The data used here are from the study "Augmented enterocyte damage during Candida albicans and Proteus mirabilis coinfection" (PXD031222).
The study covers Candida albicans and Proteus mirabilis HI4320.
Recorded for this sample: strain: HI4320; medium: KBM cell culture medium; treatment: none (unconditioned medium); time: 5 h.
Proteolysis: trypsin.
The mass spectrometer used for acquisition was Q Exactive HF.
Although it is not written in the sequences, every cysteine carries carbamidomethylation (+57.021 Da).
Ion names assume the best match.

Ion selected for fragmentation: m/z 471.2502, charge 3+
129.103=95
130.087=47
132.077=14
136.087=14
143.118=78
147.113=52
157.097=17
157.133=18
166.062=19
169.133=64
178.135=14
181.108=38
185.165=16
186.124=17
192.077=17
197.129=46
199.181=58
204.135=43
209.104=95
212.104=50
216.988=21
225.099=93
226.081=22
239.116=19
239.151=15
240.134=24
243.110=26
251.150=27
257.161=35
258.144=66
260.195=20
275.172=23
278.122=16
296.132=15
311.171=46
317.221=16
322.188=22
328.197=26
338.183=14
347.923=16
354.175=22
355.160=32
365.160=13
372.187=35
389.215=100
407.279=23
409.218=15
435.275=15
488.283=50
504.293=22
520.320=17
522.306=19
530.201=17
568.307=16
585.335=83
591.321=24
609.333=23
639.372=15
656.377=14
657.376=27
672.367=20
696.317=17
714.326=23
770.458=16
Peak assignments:
y_1 +K: 147.113
y_2 +Q: 275.172
y_3 +N: 389.215
y_4 +V: 488.283
y_5 +P: 585.335
y_6 +S: 672.367
b_4: 435.275
b_5 +S: 522.306
b_6 +S: 609.333
y_1-18: 129.103
y_1-17: 130.087
y_2-18: 257.161
y_2-17: 258.144
y_3-17: 372.187
y_5-17: 568.307
b_5-18: 504.293
b_6-18: 591.321
a_2: 199.181
a_4: 407.279
internal PVN: 311.171
internal LAH: 322.188
internal LAHS: 409.218
Candidate peptides:
  LLAHSSMSPVNQK, probability 99%
Mods: none | Chemical formula: C60H102N18O19S | Bonds covered: 9 of 12 | Protein match: Periplasmic oligopeptide-binding protein OppA (oppA, B4EXB0) | Position in protein: 185-197 | Taxon: Proteus mirabilis | Precursor neutral mass: 1410.729 Da